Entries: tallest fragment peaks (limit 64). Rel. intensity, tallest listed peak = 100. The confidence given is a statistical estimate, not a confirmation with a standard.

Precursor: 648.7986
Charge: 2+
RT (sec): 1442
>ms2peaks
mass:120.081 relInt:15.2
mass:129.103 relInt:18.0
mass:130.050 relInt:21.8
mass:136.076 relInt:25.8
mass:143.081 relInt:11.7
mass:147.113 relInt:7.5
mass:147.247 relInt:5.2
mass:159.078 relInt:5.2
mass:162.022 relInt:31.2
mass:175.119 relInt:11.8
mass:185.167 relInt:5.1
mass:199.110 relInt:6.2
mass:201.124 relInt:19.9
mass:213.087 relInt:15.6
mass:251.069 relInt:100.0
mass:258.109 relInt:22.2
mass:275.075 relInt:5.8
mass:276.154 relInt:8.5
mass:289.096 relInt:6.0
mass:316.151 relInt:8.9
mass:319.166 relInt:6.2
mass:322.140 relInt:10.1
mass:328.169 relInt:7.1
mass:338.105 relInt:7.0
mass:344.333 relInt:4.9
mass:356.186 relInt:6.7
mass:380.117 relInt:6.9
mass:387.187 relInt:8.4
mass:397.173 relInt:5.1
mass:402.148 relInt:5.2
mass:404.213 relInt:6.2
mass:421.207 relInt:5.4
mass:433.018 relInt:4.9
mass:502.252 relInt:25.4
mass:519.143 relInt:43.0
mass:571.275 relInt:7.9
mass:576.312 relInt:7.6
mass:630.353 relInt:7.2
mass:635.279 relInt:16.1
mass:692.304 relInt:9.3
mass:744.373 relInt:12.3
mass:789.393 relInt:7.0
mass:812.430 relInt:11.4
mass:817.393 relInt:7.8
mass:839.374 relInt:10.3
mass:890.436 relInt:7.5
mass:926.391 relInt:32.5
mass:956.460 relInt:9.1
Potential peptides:
- AADLSFC[+57.0215]QQEK (prob. 99%)
Modifications: carbamidomethylation on C7 | Theoretical neutral mass: 1295.5816 Da | Mass error: +0.8 ppm | Bond coverage: 8 of 10 | Source protein: Thrombospondin type-1 domain-containing protein 7A (THSD7A, Q9UPZ6) | Precursor neutral mass: 1295.583 Da | Order not shown by the fragments: C7-Q8
Fragment matches: y1 147.11; y2 276.15; y3 404.21; y5 692.30; y6 839.37; y7 926.39; b2 143.08; b3 258.11; y1-H2O 129.10; y3-NH3 387.19; internal DLS 316.15; F immonium 120.08

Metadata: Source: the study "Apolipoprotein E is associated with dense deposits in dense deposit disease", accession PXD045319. The biological source of the sample is Homo sapiens. The sample: material: laser-microdissected glomeruli (FFPE kidney biopsy). Digested with trypsin.